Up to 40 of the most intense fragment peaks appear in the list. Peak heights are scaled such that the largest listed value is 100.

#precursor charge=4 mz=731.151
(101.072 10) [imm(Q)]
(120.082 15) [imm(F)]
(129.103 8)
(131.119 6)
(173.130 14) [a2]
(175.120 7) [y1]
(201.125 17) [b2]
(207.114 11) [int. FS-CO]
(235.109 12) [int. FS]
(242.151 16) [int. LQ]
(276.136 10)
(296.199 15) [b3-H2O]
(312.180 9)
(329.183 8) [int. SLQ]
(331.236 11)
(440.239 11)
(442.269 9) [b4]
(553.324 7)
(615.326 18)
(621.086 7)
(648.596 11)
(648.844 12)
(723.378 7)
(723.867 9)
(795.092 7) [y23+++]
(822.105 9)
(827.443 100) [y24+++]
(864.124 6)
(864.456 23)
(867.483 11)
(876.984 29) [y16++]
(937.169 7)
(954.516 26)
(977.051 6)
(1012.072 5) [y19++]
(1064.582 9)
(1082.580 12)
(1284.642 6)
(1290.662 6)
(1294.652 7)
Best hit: LSLQPSSGEAAKPLGKHEEGRFSGLLGR
Confidence: 90%
Chemical formula: C127H209N39O40; Matched intensity: 52%; From protein: Pro-interleukin-16 (IL16, Q14005); Species: Homo sapiens; Precursor neutral mass: 2920.575 Da; Stretches of unproven order: L1-S2, L3-Q4, S6-E9, A10-K12, P13-G27

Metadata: Species: Homo sapiens. Sample details: extract: whole proteome; method: triplex SILAC (light/medium/heavy), basic reversed-phase fractionation, Q Exactive; silac mix: light DMSO, medium lenalidomide 1 uM, heavy lenalidomide 10 uM; fraction: 16. Proteolysis was carried out with trypsin. Precursors were fragmented using HCD.